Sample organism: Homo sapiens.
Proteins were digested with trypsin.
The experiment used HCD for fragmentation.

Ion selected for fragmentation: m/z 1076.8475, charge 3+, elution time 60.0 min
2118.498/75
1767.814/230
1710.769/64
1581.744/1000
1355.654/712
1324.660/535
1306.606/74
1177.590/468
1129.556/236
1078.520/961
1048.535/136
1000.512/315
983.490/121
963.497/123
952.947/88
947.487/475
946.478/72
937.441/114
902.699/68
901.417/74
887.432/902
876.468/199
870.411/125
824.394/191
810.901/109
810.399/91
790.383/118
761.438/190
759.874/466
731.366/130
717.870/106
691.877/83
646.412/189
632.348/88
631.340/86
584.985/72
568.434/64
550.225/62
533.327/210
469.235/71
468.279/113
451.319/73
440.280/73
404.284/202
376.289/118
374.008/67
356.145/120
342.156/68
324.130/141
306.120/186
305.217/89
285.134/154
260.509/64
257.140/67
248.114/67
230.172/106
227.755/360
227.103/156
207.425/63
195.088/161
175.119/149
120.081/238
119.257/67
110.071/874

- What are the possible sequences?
  [TMTpro]-VELDDSDVFHGEPEPEELPGGTGSQQR
Chance of being right: 99%

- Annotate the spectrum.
  175.119 y1+; 790.383 y8+; 887.432 y9+; 1000.512 y10+; 1129.556 y11+; 1355.654 y13+; 1581.744 y15+; 1710.769 y16+; 1767.814 y17+; 952.947 y18++; 404.284 b1+; 533.327 b2+; 646.412 b3+; 761.438 b4+; 876.468 b5+; 963.497 b6+; 1078.520 b7+; 1177.590 b8+; 1324.660 b9+; 731.366 b10++; 759.874 b11++; 824.394 b12++; 937.441 b14++; 870.411 y9-NH3+; 983.490 y10-NH3+; 376.289 a1+; 195.088 int HG; 227.103 int EP; 257.140 int FH-CO; 285.134 int FH; 306.120 int HGE-H2O; 324.130 int HGE; 342.156 int FHG; 356.145 int EPE; 110.071 imm(H); 120.081 imm(F); 305.217 whole tag

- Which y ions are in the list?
  y1, y8, y9, y10, y11, y13, y15, y16, y17 and y18.

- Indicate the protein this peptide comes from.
  Rho guanine nucleotide exchange factor 11 (ARHGEF11, O15085), residues 1112 to 1138.

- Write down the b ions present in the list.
  b1, b2, b3, b4, b5, b6, b7, b8, b9, b10, b11, b12 and b14.

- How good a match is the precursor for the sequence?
  The calculated value is m/z 1076.8466, and the resulting error is +0.8 ppm.